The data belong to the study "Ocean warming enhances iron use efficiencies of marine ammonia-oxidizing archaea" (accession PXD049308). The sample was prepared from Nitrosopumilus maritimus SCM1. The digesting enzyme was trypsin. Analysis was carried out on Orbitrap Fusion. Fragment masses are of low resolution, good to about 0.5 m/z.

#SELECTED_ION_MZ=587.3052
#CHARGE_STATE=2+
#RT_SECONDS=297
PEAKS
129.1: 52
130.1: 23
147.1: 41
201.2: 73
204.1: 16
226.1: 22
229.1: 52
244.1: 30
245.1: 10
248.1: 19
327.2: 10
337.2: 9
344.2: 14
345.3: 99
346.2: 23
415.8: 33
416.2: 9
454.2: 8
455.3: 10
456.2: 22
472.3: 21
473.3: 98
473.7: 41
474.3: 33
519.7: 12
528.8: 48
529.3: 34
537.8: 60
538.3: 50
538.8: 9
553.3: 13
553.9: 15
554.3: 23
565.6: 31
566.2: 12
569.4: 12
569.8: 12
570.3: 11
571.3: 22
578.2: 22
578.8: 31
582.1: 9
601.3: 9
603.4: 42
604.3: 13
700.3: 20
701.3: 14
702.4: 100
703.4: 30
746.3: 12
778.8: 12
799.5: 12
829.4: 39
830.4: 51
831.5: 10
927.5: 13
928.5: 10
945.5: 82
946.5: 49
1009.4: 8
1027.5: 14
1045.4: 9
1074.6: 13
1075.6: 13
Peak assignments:
mz,ion
129.1,y1-H2O
147.1,y1
201.2,a2
229.1,b2
248.1,y2
327.2,y3-H2O or b3-NH3
344.2,b3
345.3,y3
415.8,y7(2+)
454.2,b4-H2O
455.3,b4-NH3
472.3,b4
473.3,y8(2+)
474.3,y4
537.8,y9(2+)
553.3,b5-H2O
554.3,b5-NH3
571.3,b5
578.2,precursor-H2O(2+)
603.4,y5
604.3,y5 isotope
700.3,b6
702.4,y6
703.4,y6 isotope
829.4,b7
830.4,y7
831.5,y7 isotope
927.5,y8-H2O
945.5,y8
946.5,y8 isotope
1027.5,b9
1074.6,y9
Possible sequences:
1. VEDKVEEPTK: 0.99
Monoisotopic mass: 1172.5925 Da
Error: +2.9 ppm
Protein match: Large ribosomal subunit protein eL31 (rpl31e, A9A1I0)
Observed mass: 1172.596 Da
Residues whose order the peaks leave open: none